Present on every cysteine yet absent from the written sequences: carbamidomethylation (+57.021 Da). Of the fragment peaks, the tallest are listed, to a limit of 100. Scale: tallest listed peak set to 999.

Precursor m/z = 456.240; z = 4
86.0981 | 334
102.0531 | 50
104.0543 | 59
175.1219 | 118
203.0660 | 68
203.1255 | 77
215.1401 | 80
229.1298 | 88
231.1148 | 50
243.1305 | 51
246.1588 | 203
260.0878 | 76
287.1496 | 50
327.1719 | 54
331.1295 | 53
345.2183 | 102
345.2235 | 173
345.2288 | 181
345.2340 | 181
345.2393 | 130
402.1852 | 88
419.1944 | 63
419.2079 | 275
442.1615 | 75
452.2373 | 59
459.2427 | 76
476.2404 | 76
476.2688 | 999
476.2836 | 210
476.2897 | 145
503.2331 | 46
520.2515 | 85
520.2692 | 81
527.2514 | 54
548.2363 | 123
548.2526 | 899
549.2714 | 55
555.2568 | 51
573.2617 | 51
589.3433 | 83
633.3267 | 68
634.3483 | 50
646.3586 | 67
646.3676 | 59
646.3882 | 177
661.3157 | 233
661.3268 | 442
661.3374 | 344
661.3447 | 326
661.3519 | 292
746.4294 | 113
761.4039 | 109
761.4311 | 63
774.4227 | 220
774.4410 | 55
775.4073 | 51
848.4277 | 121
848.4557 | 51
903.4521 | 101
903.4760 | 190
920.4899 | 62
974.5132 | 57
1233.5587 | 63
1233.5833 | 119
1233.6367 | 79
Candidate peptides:
1. RFDEILEASDGIMVAR, secure
Matched intensity: 54%
Bond coverage: 13 of 15
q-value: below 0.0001
From protein: Pyruvate kinase PKM (PKM, P14618)
Location: 279-294
Taxon: Homo sapiens
Measured neutral mass: 1820.931 Da
Ions assigned: 476.2688 (y4) | 548.2526 (b4) | 661.3268 (b5) | 86.0981 (immonium L/I) | 419.2079 (b3) | 774.4227 (b6) | 246.1588 (y2) | 345.2235 (y3) | 848.4277 (y8) | 1233.5833 (b11) | 175.1219 (y1) | 746.4294 (a6) | 761.4039 (y7) | 903.4521 (b7) | 402.1852 (b3-NH3) | 229.1298 (y2-NH3) | 589.3433 (y5) | 260.0878 (internal-SDG) | 459.2427 (y4-NH3) | 203.0660 (internal-SD) | 104.0543 (immonium M) | 646.3676 (y6) | 452.2373 (b7 2+) | 974.5132 (b8) | 331.1295 (internal-ASDG) | 287.1496 (b2-NH3)

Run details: The sample was prepared from Homo sapiens. enzyme=trypsin. Recorded on TripleTOF 5600.